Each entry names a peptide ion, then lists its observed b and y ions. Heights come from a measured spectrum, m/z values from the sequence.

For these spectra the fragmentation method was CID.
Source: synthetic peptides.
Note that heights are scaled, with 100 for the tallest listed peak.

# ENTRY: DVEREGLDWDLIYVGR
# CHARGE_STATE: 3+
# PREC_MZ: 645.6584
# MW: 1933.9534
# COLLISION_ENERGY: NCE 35
{215.103, 4} (b2)
{232.140, 8} (y2)
{304.182, 3} (y5^2+)
{315.148, 3} (b5^2+)
{331.209, 13} (y3)
{344.145, 1} (b3)
{360.724, 6} (y6^2+)
{400.201, 6} (b7^2+)
{418.237, 3} (y7^2+)
{494.272, 100} (y4)
{500.246, 10} (b4)
{511.277, 75} (y8^2+)
{550.754, 29} (b9^2+)
{568.790, 9} (y9^2+)
{607.356, 56} (y5)
{608.267, 63} (b10^2+)
{625.332, 16} (y10^2+)
{629.289, 39} (b5)
{653.843, 2} (y11^2+)
{664.810, 69} (b11^2+)
{686.310, 4} (b6)
{718.364, 2} (y12^2+)
{720.440, 17} (y6)
{721.352, 96} (b12^2+)
{796.415, 8} (y13^2+)
{799.394, 9} (b7)
{802.883, 19} (b13^2+)
{835.467, 16} (y7)
{852.417, 39} (b14^2+)
{860.936, 41} (y14^2+)
{880.928, 31} (b15^2+)
{910.471, 4} (y15^2+)
{914.421, 9} (b8)
{1021.547, 5} (y8)
{1100.501, 1} (b9)
{1136.573, 2} (y9)
{1215.528, 9} (b10)
{1306.679, 1} (y11)
{1328.612, 6} (b11)
{1441.696, 1} (b12)
{1604.759, 1} (b13)

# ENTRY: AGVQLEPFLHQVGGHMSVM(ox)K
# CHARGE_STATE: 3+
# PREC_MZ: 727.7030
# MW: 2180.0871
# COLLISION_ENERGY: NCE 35
{228.134, 3} (b3)
{294.148, 1} (y2)
{356.193, 3} (b4)
{393.217, 1} (y3)
{403.188, 1} (y7^2+)
{431.699, 1} (y8^2+)
{469.277, 8} (b5)
{480.249, 1} (y4)
{481.233, 1} (y9^2+)
{545.263, 1} (y10^2+)
{598.320, 10} (b6)
{610.825, 5} (b11^2+)
{611.289, 5} (y5)
{613.792, 6} (y11^2+)
{660.359, 4} (b12^2+)
{670.334, 8} (y12^2+)
{695.372, 5} (b7)
{717.380, 3} (b14^2+)
{743.868, 3} (y13^2+)
{748.348, 1} (y6)
{792.395, 100} (y14^2+)
{805.370, 2} (y7)
{842.441, 1} (b8)
{851.430, 1} (b16^2+)
{856.916, 56} (y15^2+)
{862.391, 8} (y8)
{894.946, 7} (b17^2+)
{913.458, 99} (y16^2+)
{944.480, 7} (b18^2+)
{955.525, 4} (b9)
{961.459, 5} (y9)
{977.487, 28} (y17^2+)
{1027.021, 3} (y18^2+)
{1055.532, 1} (y19^2+)
{1089.518, 1} (y10)
{1092.584, 1} (b10)
{1220.642, 1} (b11)
{1226.577, 1} (y11)
{1319.711, 1} (b12)
{1376.732, 1} (b13)

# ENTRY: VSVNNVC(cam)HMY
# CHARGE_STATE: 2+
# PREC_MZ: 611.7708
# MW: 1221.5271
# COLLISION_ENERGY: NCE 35
{182.081, 9} (y1)
{187.108, 7} (b2)
{286.176, 3} (b3)
{313.122, 14} (y2)
{355.143, 3} (y5^2+)
{400.219, 11} (b4)
{412.165, 6} (y6^2+)
{450.181, 44} (y3)
{455.714, 11} (b8^2+)
{469.186, 18} (y7^2+)
{514.262, 19} (b5)
{518.721, 100} (y8^2+)
{521.234, 72} (b9^2+)
{562.237, 31} (y9^2+)
{709.280, 47} (y5)
{773.361, 6} (b7)
{823.323, 41} (y6)
{910.420, 21} (b8)
{937.365, 74} (y7)
{1036.434, 37} (y8)
{1041.460, 21} (b9)
{1123.466, 13} (y9)